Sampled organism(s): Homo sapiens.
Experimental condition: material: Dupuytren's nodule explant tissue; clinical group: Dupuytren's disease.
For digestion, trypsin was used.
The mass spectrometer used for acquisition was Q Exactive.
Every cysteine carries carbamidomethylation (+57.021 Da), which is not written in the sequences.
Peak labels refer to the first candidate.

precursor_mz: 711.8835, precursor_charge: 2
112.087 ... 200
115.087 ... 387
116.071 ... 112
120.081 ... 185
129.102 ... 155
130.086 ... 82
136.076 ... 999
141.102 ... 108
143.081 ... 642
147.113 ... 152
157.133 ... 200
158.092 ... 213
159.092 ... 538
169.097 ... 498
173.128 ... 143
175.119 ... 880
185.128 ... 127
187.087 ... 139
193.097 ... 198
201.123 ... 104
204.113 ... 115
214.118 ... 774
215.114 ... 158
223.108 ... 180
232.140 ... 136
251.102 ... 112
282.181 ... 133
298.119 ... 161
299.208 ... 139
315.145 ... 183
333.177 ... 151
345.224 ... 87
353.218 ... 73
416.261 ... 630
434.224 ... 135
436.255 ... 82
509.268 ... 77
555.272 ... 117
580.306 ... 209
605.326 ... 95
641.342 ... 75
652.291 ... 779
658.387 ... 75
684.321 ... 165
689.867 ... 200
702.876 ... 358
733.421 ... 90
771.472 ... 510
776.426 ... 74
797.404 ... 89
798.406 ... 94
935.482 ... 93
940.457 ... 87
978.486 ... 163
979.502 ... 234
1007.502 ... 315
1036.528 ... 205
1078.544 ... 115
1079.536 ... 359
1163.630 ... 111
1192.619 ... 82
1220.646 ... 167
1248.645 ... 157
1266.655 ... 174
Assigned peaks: immonium R-NH3 (112.087), a2 (115.087), b2 (143.081), internal AI-CO (157.133), y1-NH3 (158.092), y1 (175.119), internal AI (185.128), b3 (214.118), y2-NH3 (215.114), y2 (232.140), internal D[Cation:Na]I (251.102), y3 (345.224), y4 (416.261), y11++ (605.326), b7 (652.291), y6 (658.387), precursor-H2O++ (702.876), y7 (771.472), y9-NH3 (978.486), a10 (979.502), b10 (1007.502), b11 (1078.544), y10-NH3 (1079.536), y11-NH3 (1192.619), a13 (1220.646), b13 (1248.645)
Best match: AAAITSDILEALGR plus a sodium ion in place of a proton (+21.982 Da), site not determined
Estimated probability: 0.90
Close rivals: -
Protein: Periostin (POSTN, Q15063) | Protein positions: 252-265 | Species: Homo sapiens | Neutral mass: 1421.752 Da